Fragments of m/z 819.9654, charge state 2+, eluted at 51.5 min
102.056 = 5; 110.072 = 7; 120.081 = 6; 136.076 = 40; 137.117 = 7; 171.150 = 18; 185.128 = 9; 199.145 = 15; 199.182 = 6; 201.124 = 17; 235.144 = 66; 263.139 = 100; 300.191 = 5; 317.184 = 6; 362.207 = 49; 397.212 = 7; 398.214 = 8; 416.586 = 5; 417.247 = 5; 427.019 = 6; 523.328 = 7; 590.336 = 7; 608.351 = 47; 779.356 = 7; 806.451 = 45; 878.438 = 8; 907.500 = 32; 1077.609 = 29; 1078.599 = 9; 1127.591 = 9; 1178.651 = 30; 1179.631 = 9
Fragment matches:
| m/z | ion |
|---|---|
| 398.214 | y4 |
| 608.351 | y6 +PL |
| 806.451 | y8 +PT |
| 907.500 | y9 +T |
| 1077.609 | y11 +GI |
| 1178.651 | y12 +T |
| 263.139 | b2 +YV |
| 362.207 | b3 +V |
| 137.117 | y1-H2O |
| 590.336 | y6-H2O |
| 235.144 | a2 |
| 171.150 | int. VV-CO |
| 199.145 | int. VV |
| 201.124 | int. VT |
| 300.191 | int. VVT |
| 397.212 | int. TPTP |
| 102.056 | imm E |
| 136.076 | imm Y |
Best candidate: YVVVTGITPTPLGEGK[+8.0142], near certain, 99%
Modified residues: a heavy SILAC label on K16
Theoretical neutral mass: 1637.9120 Da
Precursor mass error: +2.6 ppm
Backbone bonds with an ion: 8 of 15
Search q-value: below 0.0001
From protein: C-1-tetrahydrofolate synthase, cytoplasmic (MTHFD1, P11586)
Position in protein: 371-386
Neutral mass: 1637.916 Da

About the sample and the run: The sample was digested using trypsin. Acquisition details: instrument Q Exactive, fragmentation HCD.